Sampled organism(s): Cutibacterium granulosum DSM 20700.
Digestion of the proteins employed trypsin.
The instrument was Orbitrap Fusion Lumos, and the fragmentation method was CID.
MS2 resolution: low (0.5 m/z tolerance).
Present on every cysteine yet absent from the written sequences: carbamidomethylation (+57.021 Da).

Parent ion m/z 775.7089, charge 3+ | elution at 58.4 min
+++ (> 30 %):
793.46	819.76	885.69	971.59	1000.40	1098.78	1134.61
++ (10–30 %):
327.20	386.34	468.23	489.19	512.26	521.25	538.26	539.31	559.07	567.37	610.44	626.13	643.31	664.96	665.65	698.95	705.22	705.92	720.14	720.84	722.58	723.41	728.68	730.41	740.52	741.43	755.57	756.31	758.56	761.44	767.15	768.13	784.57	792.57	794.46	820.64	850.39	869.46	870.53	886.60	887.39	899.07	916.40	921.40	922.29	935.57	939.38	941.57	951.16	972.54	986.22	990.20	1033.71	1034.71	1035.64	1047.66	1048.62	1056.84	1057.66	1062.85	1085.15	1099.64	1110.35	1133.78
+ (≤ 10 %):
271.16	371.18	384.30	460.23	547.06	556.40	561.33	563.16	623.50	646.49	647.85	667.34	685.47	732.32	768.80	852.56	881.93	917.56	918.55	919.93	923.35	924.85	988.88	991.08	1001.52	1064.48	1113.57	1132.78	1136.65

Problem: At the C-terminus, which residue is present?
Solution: Arginine, R.

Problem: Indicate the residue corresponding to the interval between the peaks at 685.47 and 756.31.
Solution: Taking the difference yields 70.84, in agreement with alanine (A), residue mass 71.04.

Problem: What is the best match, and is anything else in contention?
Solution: VNIGTAALEQPEWCAEMIHR
Probability: 99%

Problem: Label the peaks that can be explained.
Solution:
  685.47 y5
  756.31 y6
  916.40 y7
  664.96 y10++
  793.46 y12++
  971.59 y16++
  1000.40 y17++
  1113.57 y19++
  327.20 b3
  384.30 b4
  740.52 b8
  869.46 b9
  951.16 b17++
  538.26 b6-H2O or y4-H2O
  556.40 b6 or y4
  885.69 y14++ or b16++